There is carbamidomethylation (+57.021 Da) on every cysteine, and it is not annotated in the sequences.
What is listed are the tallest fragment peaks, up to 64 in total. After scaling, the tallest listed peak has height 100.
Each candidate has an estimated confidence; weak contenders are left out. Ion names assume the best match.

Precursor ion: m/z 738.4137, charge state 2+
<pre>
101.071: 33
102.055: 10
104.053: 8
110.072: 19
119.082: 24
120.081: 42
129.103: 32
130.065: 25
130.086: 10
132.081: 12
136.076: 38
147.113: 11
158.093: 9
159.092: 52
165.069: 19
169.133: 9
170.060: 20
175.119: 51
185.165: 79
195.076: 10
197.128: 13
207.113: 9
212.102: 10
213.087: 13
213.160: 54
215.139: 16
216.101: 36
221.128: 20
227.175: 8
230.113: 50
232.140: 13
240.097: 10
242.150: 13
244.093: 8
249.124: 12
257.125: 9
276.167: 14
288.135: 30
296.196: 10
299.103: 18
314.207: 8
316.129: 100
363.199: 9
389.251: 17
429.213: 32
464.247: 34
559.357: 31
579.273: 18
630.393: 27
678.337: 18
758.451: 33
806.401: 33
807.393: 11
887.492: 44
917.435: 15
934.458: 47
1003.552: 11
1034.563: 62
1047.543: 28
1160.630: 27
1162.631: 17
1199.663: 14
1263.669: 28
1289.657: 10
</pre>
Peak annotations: 175.119: y(1) +R; 276.167: y(2) +T; 389.251: y(3) +L; 559.357: y(5) +GI; 630.393: y(6) +A; 758.451: y(7) +Q; 887.492: y(8) +E; 1034.563: y(9) +F; 1162.631: y(10) +Q; 1263.669: y(11) +T; 213.160: b(2) +VL; 314.207: b(3) +T; 158.093: y(1)-NH3; 296.196: b(3)-H2O; 185.165: a(2); 242.150: int. AGI; 257.125: int. QAG; 101.071: imm. Q; 102.055: imm. E; 120.081: imm. F
Likeliest peptide: VLTQFEQAGILTR
How sure: very strong
Other contenders: none
Modifications: none
Monoisotopic mass: 1474.8144 Da
Bond coverage: 10 of 12
Organism: Bordetella bronchiseptica
Precursor neutral mass: 1474.813 Da
Probable second peptide in the scan: WELLQQVDTSTR, 2+, precursor 738.38. Ions: 316.129: b(2); 363.199: y(3); 429.213: b(3); 464.247: y(4); 579.273: y(5); 806.401: y(7); 934.458: y(8); 1047.543: y(9); 1160.630: y(10)

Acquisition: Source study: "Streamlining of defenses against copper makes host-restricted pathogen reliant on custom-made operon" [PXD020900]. Source species: Bordetella bronchiseptica. Recorded for this sample: material: cells; medium: Stainer-Scholte medium. Cleaved with trypsin. Tandem mass spectra were obtained on Q Exactive.